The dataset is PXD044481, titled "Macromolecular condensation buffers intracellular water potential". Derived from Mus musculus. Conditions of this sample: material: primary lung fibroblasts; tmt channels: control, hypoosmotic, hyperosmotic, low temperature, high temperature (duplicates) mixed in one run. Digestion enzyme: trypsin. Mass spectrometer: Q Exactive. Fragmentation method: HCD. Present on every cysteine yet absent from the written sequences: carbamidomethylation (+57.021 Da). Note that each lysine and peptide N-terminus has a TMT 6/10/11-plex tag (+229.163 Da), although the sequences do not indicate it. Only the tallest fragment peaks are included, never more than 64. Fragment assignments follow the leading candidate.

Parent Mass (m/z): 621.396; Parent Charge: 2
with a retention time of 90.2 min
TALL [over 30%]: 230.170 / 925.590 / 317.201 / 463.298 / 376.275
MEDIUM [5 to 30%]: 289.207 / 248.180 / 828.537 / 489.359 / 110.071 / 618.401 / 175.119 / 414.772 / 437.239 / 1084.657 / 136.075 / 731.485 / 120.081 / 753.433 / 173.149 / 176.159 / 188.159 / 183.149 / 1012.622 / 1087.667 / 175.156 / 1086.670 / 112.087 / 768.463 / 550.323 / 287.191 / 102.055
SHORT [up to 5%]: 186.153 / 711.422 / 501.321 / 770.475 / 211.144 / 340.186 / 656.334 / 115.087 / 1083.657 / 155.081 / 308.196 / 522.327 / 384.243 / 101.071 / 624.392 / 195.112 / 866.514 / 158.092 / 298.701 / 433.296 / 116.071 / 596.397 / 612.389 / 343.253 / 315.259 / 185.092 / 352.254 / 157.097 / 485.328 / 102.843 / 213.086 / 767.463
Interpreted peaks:
ion	m/z
immonium E	102.055
internal PL-CO	183.149
internal PP	195.112
internal PL	211.144
tag ion	230.170
a1	289.207
internal PPL	308.196
b1	317.201
internal PLE	340.186
y1	376.275
y5^2	414.772
internal PPLE	437.239
y6^2	463.298
y2	489.359
internal PPLEI	550.323
a4	596.397
precursor-H2O^2	612.389
y3	618.401
b4	624.392
y4	731.485
b5	753.433
y5	828.537
b6	866.514
y6	925.590
Possible peptides: {"SPPLEIK": 0.99}
Mods: only the fixed ones | Explained intensity: 65% | Protein match: Sphingomyelin synthase-related protein 1 (Samd8, Q9DA37) | Taxon: Mus musculus